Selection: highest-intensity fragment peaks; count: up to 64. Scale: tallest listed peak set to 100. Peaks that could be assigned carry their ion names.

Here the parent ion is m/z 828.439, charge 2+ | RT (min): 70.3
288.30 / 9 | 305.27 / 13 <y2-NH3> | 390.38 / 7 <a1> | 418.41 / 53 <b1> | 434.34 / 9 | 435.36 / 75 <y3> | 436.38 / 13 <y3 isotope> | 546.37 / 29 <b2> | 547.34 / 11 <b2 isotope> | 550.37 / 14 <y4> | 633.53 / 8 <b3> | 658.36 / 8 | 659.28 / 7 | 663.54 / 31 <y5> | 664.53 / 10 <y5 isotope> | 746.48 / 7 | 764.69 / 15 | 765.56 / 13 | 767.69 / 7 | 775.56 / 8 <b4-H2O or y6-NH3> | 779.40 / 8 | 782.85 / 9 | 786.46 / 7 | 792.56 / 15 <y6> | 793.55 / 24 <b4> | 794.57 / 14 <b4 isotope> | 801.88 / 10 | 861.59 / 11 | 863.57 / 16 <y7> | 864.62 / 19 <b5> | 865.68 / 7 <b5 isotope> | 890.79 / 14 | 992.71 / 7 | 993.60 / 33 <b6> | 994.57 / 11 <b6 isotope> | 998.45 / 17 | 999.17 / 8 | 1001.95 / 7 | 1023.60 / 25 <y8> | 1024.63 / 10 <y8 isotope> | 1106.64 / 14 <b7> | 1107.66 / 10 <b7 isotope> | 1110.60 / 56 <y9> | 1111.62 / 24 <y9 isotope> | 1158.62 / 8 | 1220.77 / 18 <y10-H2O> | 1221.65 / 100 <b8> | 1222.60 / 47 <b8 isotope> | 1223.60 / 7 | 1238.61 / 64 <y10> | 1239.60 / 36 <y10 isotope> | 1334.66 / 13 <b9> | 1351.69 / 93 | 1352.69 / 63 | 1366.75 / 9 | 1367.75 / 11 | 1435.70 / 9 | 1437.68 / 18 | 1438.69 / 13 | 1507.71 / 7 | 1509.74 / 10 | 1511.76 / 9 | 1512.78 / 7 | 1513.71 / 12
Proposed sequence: (itraq8)-LQSC(cam)AEIDLFR [firm]
PTMs: an iTRAQ 8-plex tag on the N-terminus and carbamidomethylation on C4
Chemical formula: C65[13C]7H118N19[15N]O22S
Calculated mass: 1654.8655 Da
Share of listed intensity explained: 65%
Bonds covered: 9 of 10
Source protein: Kelch-like family member 26 (Klhl26, A0ABK0LIM8)
Order taken from the database: F10-R11

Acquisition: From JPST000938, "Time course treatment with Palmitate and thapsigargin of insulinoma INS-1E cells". The sample is from Rattus rattus. The proteins had been digested by trypsin. Spectra were recorded on LTQ Orbitrap Velos using CID fragmentation. MS2 resolution: low (0.5 m/z tolerance).